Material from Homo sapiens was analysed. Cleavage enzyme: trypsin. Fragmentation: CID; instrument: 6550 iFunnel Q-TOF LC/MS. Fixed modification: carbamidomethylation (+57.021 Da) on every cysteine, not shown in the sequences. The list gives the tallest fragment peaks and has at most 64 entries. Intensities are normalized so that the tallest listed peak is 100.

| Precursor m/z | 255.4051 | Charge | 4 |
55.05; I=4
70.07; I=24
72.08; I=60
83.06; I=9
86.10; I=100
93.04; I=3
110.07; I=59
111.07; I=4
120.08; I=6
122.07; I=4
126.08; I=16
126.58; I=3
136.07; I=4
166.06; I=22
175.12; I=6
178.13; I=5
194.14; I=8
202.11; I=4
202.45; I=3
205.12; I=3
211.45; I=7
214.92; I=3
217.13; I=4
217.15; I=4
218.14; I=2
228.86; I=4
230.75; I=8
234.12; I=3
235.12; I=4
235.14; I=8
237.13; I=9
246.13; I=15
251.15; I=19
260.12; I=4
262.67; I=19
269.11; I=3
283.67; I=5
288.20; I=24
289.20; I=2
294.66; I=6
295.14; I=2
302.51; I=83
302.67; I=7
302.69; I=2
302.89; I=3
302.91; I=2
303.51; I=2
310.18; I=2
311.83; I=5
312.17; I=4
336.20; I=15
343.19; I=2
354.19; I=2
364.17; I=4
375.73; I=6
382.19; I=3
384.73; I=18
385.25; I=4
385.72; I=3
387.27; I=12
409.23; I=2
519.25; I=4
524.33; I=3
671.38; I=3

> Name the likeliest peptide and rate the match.
LHPFHVIR
Certainty: 99%
Other possibilities: n/a

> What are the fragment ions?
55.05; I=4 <?>
70.07; I=24 <immonium P>
72.08; I=60 <immonium V>
83.06; I=9 <?>
86.10; I=100 <immonium L/I>
93.04; I=3 <?>
110.07; I=59 <immonium H>
111.07; I=4 <immonium H isotope>
120.08; I=6 <immonium F>
122.07; I=4 <?>
126.08; I=16 <b(2)²⁺>
126.58; I=3 <b(2)²⁺ isotope>
136.07; I=4 <?>
166.06; I=22 <?>
175.12; I=6 <y(1)>
178.13; I=5 <?>
194.14; I=8 <y(3)²⁺>
202.11; I=4 <?>
202.45; I=3 <?>
205.12; I=3 <?>
211.45; I=7 <b(5)³⁺>
214.92; I=3 <?>
217.13; I=4 <?>
217.15; I=4 <?>
218.14; I=2 <?>
228.86; I=4 <?>
230.75; I=8 <?>
234.12; I=3 <?>
235.12; I=4 <internal HP>
235.14; I=8 <?>
237.13; I=9 <internal HV>
246.13; I=15 <?>
251.15; I=19 <b(2)>
260.12; I=4 <?>
262.67; I=19 <y(4)²⁺>
269.11; I=3 <?>
283.67; I=5 <?>
288.20; I=24 <y(2)>
289.20; I=2 <?>
294.66; I=6 <?>
295.14; I=2 <?>
302.51; I=83 <y(7)³⁺>
302.67; I=7 <?>
302.69; I=2 <?>
302.89; I=3 <?>
302.91; I=2 <?>
303.51; I=2 <?>
310.18; I=2 <?>
311.83; I=5 <?>
312.17; I=4 <?>
336.20; I=15 <y(5)²⁺>
343.19; I=2 <?>
354.19; I=2 <?>
364.17; I=4 <?>
375.73; I=6 <?>
382.19; I=3 <?>
384.73; I=18 <y(6)²⁺>
385.25; I=4 <?>
385.72; I=3 <?>
387.27; I=12 <y(3)>
409.23; I=2 <?>
519.25; I=4 <internal HPFH>
524.33; I=3 <y(4)>
671.38; I=3 <?>

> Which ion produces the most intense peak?
m/z 86.10 is immonium L/I: the immonium ion of leucine or isoleucine.

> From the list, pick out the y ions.
y1, y2, y3, y4, y5, y6 and y7.